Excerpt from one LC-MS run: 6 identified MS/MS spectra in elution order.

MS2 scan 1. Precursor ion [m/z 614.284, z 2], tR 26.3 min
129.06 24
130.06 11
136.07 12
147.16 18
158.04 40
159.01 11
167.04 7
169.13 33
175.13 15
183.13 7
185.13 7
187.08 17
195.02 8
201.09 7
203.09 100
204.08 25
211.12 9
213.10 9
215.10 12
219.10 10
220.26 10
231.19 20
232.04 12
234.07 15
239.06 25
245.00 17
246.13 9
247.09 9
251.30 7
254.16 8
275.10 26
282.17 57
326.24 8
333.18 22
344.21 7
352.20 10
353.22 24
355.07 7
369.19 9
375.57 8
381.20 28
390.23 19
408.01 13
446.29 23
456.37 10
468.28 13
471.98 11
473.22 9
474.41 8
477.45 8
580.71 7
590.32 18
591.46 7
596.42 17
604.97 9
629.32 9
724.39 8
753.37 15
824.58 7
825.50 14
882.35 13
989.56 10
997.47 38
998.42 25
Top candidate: MVDEYSLN[Deamidated]AGK, probability 99%
PTMs: deamidation on N8
Theoretical neutral mass: 1226.5489 Da
Backbone bonds with an ion: 7 of 10
Labelled peaks:
129.06 24 y1-H2O
130.06 11 unknown
136.07 12 Imm-Y
147.16 18 y1
158.04 40 unknown
159.01 11 unknown
167.04 7 unknown
169.13 33 unknown
175.13 15 unknown
183.13 7 unknown
185.13 7 unknown
187.08 17 y2-NH3
195.02 8 unknown
201.09 7 unknown
203.09 100 a2
204.08 25 unknown
211.12 9 unknown
213.10 9 b2-H2O
215.10 12 unknown
219.10 10 unknown
220.26 10 unknown
231.19 20 b2
232.04 12 unknown
234.07 15 unknown
239.06 25 unknown
245.00 17 unknown
246.13 9 unknown
247.09 9 unknown
251.30 7 unknown
254.16 8 unknown
275.10 26 y3
282.17 57 unknown
326.24 8 unknown
333.18 22 unknown
344.21 7 unknown
352.20 10 unknown
353.22 24 unknown
355.07 7 unknown
369.19 9 unknown
375.57 8 unknown
381.20 28 unknown
390.23 19 y4
408.01 13 unknown
446.29 23 unknown
456.37 10 unknown
468.28 13 unknown
471.98 11 unknown
473.22 9 unknown
474.41 8 unknown
477.45 8 unknown
580.71 7 unknown
590.32 18 y6
591.46 7 y6 iso1
596.42 17 unknown
604.97 9 unknown
629.32 9 unknown
724.39 8 unknown
753.37 15 y7
824.58 7 unknown
825.50 14 unknown
882.35 13 y8
989.56 10 unknown
997.47 38 y9
998.42 25 y9 iso1

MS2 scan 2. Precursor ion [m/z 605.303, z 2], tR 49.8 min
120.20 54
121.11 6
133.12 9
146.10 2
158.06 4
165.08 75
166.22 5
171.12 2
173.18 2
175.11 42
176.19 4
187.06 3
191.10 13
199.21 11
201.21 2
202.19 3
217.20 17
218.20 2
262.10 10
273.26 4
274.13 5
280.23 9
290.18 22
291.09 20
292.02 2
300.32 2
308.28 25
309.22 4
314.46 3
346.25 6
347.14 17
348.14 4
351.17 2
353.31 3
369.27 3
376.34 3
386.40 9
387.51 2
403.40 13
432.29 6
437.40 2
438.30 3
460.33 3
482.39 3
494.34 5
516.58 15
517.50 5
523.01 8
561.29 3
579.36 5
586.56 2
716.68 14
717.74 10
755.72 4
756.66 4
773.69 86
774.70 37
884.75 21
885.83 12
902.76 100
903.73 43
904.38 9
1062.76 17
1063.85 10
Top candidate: FC[Carbamidomethyl]EGLSILN[Deamidated]R, probability 99%
PTMs: carbamidomethylation on C2 and deamidation on N9
Theoretical neutral mass: 1208.5860 Da
Backbone bonds with an ion: 6 of 9
Labelled peaks:
120.20 54 unknown
121.11 6 unknown
133.12 9 unknown
146.10 2 unknown
158.06 4 unknown
165.08 75 unknown
166.22 5 unknown
171.12 2 unknown
173.18 2 unknown
175.11 42 unknown
176.19 4 unknown
187.06 3 unknown
191.10 13 unknown
199.21 11 unknown
201.21 2 unknown
202.19 3 unknown
217.20 17 unknown
218.20 2 unknown
262.10 10 unknown
273.26 4 y2-NH3
274.13 5 unknown
280.23 9 a2
290.18 22 b2-H2O or y2
291.09 20 unknown
292.02 2 unknown
300.32 2 unknown
308.28 25 b2
309.22 4 unknown
314.46 3 unknown
346.25 6 unknown
347.14 17 unknown
348.14 4 unknown
351.17 2 unknown
353.31 3 unknown
369.27 3 unknown
376.34 3 unknown
386.40 9 y3-NH3
387.51 2 unknown
403.40 13 y3
432.29 6 unknown
437.40 2 b3
438.30 3 unknown
460.33 3 unknown
482.39 3 unknown
494.34 5 b4
516.58 15 y4
517.50 5 y4 iso1
523.01 8 y9-H2O++
561.29 3 unknown
579.36 5 unknown
586.56 2 y5-NH3
716.68 14 y6
717.74 10 unknown
755.72 4 y7-H2O
756.66 4 y7-NH3
773.69 86 y7
774.70 37 y7 iso1
884.75 21 y8-H2O
885.83 12 y8-H2O iso1
902.76 100 y8
903.73 43 y8 iso1
904.38 9 unknown
1062.76 17 y9
1063.85 10 y9 iso1

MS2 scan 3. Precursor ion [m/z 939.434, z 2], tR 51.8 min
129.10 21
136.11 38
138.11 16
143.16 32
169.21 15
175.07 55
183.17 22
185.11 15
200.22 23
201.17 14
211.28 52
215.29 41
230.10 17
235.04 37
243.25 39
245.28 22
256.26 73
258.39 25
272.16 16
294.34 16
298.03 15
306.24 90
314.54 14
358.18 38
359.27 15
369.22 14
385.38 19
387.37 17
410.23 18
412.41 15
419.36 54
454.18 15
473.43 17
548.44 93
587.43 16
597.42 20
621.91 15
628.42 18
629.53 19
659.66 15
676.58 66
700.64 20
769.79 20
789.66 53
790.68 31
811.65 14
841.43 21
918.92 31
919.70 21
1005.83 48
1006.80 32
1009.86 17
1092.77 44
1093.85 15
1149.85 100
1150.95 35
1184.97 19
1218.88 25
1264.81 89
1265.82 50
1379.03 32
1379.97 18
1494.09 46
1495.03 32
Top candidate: AALEDNN[Deamidated]GSSELQEIMR, probability 85%; alternatively AALEDN[Deamidated]NGSSELQEIMR, probability 5%
Positional isomers that this scan does not fully resolve.
PTMs: deamidation on N7
Theoretical neutral mass: 1876.8473 Da
Backbone bonds with an ion: 15 of 16
Labelled peaks, taking the likeliest candidate:
129.10 21 unknown
136.11 38 unknown
138.11 16 unknown
143.16 32 b2
169.21 15 unknown
175.07 55 y1
183.17 22 unknown
185.11 15 unknown
200.22 23 unknown
201.17 14 unknown
211.28 52 unknown
215.29 41 unknown
230.10 17 unknown
235.04 37 unknown
243.25 39 unknown
245.28 22 unknown
256.26 73 b3
258.39 25 unknown
272.16 16 unknown
294.34 16 unknown
298.03 15 unknown
306.24 90 y2
314.54 14 unknown
358.18 38 unknown
359.27 15 unknown
369.22 14 unknown
385.38 19 b4
387.37 17 unknown
410.23 18 unknown
412.41 15 unknown
419.36 54 y3
454.18 15 unknown
473.43 17 unknown
548.44 93 y4
587.43 16 unknown
597.42 20 b6-NH3
621.91 15 unknown
628.42 18 unknown
629.53 19 unknown
659.66 15 y5-NH3
676.58 66 y5
700.64 20 unknown
769.79 20 unknown
789.66 53 y6
790.68 31 y6 iso1
811.65 14 unknown
841.43 21 unknown
918.92 31 y7
919.70 21 unknown
1005.83 48 y8
1006.80 32 y8 iso1
1009.86 17 unknown
1092.77 44 y9
1093.85 15 y9 iso1
1149.85 100 y10
1150.95 35 y10 iso1
1184.97 19 unknown
1218.88 25 unknown
1264.81 89 y11
1265.82 50 y11 iso1
1379.03 32 y12
1379.97 18 y12 iso1
1494.09 46 y13
1495.03 32 y13 iso1

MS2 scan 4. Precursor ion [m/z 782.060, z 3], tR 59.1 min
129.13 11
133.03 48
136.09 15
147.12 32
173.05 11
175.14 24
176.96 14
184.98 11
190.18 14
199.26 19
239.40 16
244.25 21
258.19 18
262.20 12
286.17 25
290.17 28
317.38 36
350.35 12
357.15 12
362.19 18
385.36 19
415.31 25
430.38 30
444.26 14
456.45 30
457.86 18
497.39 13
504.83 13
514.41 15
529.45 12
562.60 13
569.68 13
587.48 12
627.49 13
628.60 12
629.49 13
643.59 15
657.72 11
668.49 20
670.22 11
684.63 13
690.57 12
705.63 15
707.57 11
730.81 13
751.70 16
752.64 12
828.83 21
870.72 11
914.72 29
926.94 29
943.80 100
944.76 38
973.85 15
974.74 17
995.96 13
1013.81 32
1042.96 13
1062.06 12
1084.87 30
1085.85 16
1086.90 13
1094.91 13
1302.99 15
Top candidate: N[Deamidated]GLLTNHYVC[Carbamidomethyl]EVN[Deamidated]GQNVIGLK, probability 95%
PTMs: deamidation on N1, carbamidomethylation on C10 and deamidation on N13
Theoretical neutral mass: 2343.1529 Da
Backbone bonds with an ion: 13 of 20
Labelled peaks:
129.13 11 unknown
133.03 48 unknown
136.09 15 Imm-Y
147.12 32 y1
173.05 11 unknown
175.14 24 unknown
176.96 14 unknown
184.98 11 unknown
190.18 14 unknown
199.26 19 unknown
239.40 16 unknown
244.25 21 unknown
258.19 18 unknown
262.20 12 unknown
286.17 25 b3
290.17 28 unknown
317.38 36 y3
350.35 12 unknown
357.15 12 unknown
362.19 18 unknown
385.36 19 unknown
415.31 25 unknown
430.38 30 y4
444.26 14 unknown
456.45 30 unknown
457.86 18 b8++
497.39 13 unknown
504.83 13 unknown
514.41 15 unknown
529.45 12 y5
562.60 13 unknown
569.68 13 unknown
587.48 12 b10++
627.49 13 unknown
628.60 12 unknown
629.49 13 unknown
643.59 15 y6
657.72 11 unknown
668.49 20 unknown
670.22 11 unknown
684.63 13 unknown
690.57 12 unknown
705.63 15 unknown
707.57 11 unknown
730.81 13 unknown
751.70 16 b7
752.64 12 unknown
828.83 21 y8
870.72 11 unknown
914.72 29 b8
926.94 29 unknown
943.80 100 y9
944.76 38 y9 iso1
973.85 15 y17++
974.74 17 unknown
995.96 13 unknown
1013.81 32 b9
1042.96 13 y10 or b19++
1062.06 12 unknown
1084.87 30 unknown
1085.85 16 unknown
1086.90 13 unknown
1094.91 13 unknown
1302.99 15 unknown

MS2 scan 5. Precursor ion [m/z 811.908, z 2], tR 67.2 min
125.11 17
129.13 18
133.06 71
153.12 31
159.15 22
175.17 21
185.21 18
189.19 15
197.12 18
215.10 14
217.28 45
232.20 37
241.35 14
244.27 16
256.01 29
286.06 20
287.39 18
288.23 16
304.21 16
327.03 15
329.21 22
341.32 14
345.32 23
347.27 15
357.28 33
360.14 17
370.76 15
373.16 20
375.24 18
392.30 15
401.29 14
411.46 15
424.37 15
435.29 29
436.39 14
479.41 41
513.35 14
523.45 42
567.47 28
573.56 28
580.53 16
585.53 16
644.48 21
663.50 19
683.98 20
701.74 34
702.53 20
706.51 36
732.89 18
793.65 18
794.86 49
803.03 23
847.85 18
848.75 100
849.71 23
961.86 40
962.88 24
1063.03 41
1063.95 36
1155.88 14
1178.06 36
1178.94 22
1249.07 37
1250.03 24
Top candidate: ASN[Deamidated]TADTLFQEVLGR, probability 98%
PTMs: deamidation on N3
Theoretical neutral mass: 1621.7948 Da
Backbone bonds with an ion: 11 of 14
Labelled peaks:
125.11 17 unknown
129.13 18 unknown
133.06 71 unknown
153.12 31 unknown
159.15 22 b2
175.17 21 y1
185.21 18 unknown
189.19 15 unknown
197.12 18 unknown
215.10 14 unknown
217.28 45 unknown
232.20 37 y2
241.35 14 unknown
244.27 16 unknown
256.01 29 unknown
286.06 20 unknown
287.39 18 unknown
288.23 16 unknown
304.21 16 unknown
327.03 15 unknown
329.21 22 unknown
341.32 14 unknown
345.32 23 y3
347.27 15 unknown
357.28 33 b4-H2O
360.14 17 unknown
370.76 15 unknown
373.16 20 unknown
375.24 18 b4
392.30 15 unknown
401.29 14 unknown
411.46 15 unknown
424.37 15 unknown
435.29 29 unknown
436.39 14 unknown
479.41 41 unknown
513.35 14 unknown
523.45 42 unknown
567.47 28 unknown
573.56 28 y5
580.53 16 unknown
585.53 16 unknown
644.48 21 b7-H2O
663.50 19 unknown
683.98 20 unknown
701.74 34 y6
702.53 20 unknown
706.51 36 unknown
732.89 18 unknown
793.65 18 unknown
794.86 49 unknown
803.03 23 parent-H2O++
847.85 18 unknown
848.75 100 y7
849.71 23 y7 iso1
961.86 40 y8
962.88 24 y8 iso1
1063.03 41 y9
1063.95 36 unknown
1155.88 14 unknown
1178.06 36 y10
1178.94 22 y10 iso1
1249.07 37 y11
1250.03 24 y11 iso1

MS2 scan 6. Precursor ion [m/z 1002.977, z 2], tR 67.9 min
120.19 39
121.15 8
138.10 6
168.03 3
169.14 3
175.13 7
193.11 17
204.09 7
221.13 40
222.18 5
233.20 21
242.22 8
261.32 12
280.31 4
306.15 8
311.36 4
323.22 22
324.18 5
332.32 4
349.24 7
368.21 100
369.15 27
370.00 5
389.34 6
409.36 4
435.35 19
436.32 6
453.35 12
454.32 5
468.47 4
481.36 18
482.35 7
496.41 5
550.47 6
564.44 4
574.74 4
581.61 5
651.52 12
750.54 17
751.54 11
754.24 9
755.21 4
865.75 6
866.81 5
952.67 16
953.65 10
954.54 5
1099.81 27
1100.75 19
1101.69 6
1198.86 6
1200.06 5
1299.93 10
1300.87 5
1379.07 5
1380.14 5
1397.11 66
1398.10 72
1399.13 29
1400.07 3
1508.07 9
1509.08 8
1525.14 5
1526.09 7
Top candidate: GYFIQPTVFSN[Deamidated]VTDEMR, probability 98%
PTMs: deamidation on N11
Theoretical neutral mass: 2003.9299 Da
Backbone bonds with an ion: 14 of 16
Labelled peaks:
120.19 39 Imm-F
121.15 8 unknown
138.10 6 unknown
168.03 3 unknown
169.14 3 unknown
175.13 7 y1
193.11 17 a2
204.09 7 unknown
221.13 40 b2
222.18 5 unknown
233.20 21 unknown
242.22 8 unknown
261.32 12 unknown
280.31 4 unknown
306.15 8 unknown
311.36 4 unknown
323.22 22 unknown
324.18 5 unknown
332.32 4 unknown
349.24 7 unknown
368.21 100 b3
369.15 27 b3 iso1
370.00 5 unknown
389.34 6 unknown
409.36 4 unknown
435.35 19 y3
436.32 6 y3 iso1
453.35 12 a4
454.32 5 unknown
468.47 4 unknown
481.36 18 b4
482.35 7 b4 iso1
496.41 5 unknown
550.47 6 y4
564.44 4 unknown
574.74 4 unknown
581.61 5 a5
651.52 12 y5
750.54 17 y6
751.54 11 unknown
754.24 9 y13-H2O++
755.21 4 unknown
865.75 6 y7
866.81 5 unknown
952.67 16 y8
953.65 10 y8 iso1
954.54 5 unknown
1099.81 27 y9
1100.75 19 y9 iso1
1101.69 6 unknown
1198.86 6 y10
1200.06 5 y10 iso1
1299.93 10 y11
1300.87 5 y11 iso1
1379.07 5 unknown
1380.14 5 unknown
1397.11 66 y12
1398.10 72 y12 iso1
1399.13 29 unknown
1400.07 3 unknown
1508.07 9 unknown
1509.08 8 unknown
1525.14 5 unknown
1526.09 7 unknown

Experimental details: Species of origin: Sus scrofa domesticus. Digest: trypsin. Fragmentation was carried out by HCD, with Orbitrap Fusion as the instrument. Low-resolution MS/MS; allow 0.5 m/z on fragment masses.